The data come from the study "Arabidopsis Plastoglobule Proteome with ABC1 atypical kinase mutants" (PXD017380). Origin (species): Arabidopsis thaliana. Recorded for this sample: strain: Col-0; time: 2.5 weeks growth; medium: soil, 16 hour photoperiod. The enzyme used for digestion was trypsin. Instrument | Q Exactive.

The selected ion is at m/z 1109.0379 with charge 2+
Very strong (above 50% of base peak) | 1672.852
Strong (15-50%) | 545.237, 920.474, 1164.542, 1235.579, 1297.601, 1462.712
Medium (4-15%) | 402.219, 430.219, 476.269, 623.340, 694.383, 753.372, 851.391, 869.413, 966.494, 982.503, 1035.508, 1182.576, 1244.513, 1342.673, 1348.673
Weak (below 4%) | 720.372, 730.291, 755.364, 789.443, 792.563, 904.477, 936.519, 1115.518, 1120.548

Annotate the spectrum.
476.269 is y4, 623.340 is y5 +F, 694.383 is y6 +A, 920.474 is y8 +PE, 1035.508 is y9 +D, 1164.542 is y10 +E, 1235.579 is y11 +A, 1348.673 is y12 +L, 1462.712 is y13 +N, 1672.852 is y15 +PL, 545.237 is b6, 755.364 is b8 +PL, 869.413 is b9 +N, 982.503 is b10 +L, 1182.576 is b12 +AE, 1297.601 is b13 +D, 851.391 is b9-H2O

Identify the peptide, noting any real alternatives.
PGGAFDPLNLAEDPEAFSELK
Certainty: high

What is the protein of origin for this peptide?
Chlorophyll a-b binding protein 2.4, chloroplastic (LHCB2.4, Q9XF87), residues 191 to 211; number of other genes with the same peptide: 8.

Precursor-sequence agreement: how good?
The calculated value is m/z 1109.0391, and the resulting error is -1.1 ppm.

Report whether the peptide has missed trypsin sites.
The peptide contains none.

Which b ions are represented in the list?
b6, b8, b9, b10, b12 and b13.